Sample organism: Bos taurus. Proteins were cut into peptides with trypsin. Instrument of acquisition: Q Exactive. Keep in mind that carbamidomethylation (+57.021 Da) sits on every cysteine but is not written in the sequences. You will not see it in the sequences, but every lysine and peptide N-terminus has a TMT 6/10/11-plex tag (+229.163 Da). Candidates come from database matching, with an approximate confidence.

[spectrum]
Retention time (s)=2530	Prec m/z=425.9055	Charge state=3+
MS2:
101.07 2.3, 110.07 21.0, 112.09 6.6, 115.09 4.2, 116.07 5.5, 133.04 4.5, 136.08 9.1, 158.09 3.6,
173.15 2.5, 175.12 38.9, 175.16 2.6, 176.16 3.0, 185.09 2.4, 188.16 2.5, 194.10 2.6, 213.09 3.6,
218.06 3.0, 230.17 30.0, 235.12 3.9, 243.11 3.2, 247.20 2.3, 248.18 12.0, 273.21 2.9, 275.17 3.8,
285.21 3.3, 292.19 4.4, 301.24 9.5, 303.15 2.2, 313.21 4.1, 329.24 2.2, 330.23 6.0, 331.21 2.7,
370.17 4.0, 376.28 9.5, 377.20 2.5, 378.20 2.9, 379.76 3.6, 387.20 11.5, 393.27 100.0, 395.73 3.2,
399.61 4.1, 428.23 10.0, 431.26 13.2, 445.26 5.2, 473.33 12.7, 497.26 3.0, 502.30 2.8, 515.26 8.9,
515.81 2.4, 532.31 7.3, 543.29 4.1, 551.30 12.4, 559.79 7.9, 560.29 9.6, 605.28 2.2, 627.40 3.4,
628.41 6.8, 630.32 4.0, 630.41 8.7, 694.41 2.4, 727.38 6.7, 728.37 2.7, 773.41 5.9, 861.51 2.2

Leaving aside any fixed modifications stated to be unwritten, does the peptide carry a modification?
No, there is none to report.

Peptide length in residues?
Residues: 9.

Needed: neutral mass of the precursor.
A neutral mass of 1274.695 Da follows from (m/z − 1.00728) × 3.

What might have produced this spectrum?
YRPSGVPDR
Confidence: almost certain, 99%

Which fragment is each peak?
y(1) 175.12, y(3) 387.20, y(3)²⁺ 194.10, y(5) 543.29, y(6) 630.32, y(7) 727.38, b(2)²⁺ 275.17, b(5)²⁺ 395.73, b(6)²⁺ 445.26, b(8)²⁺ 551.30, y(1)-NH3 158.09, y(3)-NH3 370.17, b(2)-NH3 532.31, b(5)-NH3 773.41, imm. R-NH3 112.09, imm. Y 136.08, intact tag 230.17